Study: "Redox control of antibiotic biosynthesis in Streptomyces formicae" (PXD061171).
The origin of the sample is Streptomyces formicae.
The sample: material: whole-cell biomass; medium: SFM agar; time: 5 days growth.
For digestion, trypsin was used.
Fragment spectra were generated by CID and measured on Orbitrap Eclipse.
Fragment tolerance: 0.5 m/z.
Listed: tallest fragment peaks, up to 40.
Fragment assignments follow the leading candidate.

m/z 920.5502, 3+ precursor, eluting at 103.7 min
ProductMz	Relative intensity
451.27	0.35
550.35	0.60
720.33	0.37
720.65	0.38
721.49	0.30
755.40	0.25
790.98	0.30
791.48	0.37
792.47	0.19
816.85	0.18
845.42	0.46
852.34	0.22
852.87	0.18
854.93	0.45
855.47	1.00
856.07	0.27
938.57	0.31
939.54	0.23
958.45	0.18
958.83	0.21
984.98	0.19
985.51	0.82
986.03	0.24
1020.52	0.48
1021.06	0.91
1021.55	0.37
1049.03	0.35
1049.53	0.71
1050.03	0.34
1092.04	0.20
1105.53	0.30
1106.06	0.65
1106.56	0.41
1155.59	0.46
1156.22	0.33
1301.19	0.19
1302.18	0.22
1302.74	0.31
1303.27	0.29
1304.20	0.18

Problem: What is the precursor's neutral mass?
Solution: It comes to 2758.629 Da, via (m/z − 1.00728) × 3.

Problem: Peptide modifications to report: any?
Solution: Yes, as follows: a TMTpro tag on the N-terminus, a TMTpro tag on K5 and a TMTpro tag on K17.

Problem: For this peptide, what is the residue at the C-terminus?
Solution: Lysine, K.

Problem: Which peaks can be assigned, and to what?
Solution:
451.27: y1 +K[+304.2071]
550.35: y2 +V
720.65: y4 +GI
791.48: y5 +A
938.57: y6 +F
755.40: b8 2+
855.47: b10 2+ +AE
985.51: b12 2+ +IF
1021.06: b13 2+ +A
1049.53: b14 2+ +G
1106.06: b15 2+ +I
1155.59: b16 2+ +V
792.47: y5 isotope
939.54: y6 isotope

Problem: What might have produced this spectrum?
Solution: [+304.2071]-ETLGK[+304.2071]EEIAEIFAGIVK[+304.2071]
ID confidence: almost certain

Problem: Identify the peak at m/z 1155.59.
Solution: m/z 1155.59 corresponds to b16 2+, i.e. the first 16 residues (ETLGKEEIAEIFAGIV), charge 2+.

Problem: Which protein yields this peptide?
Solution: ATP-dependent zinc metalloprotease FtsH (ftsH, A0A291QCN8), residues 588 to 604.

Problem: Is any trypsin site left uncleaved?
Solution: Cleavage was missed after K5, for a total of 1.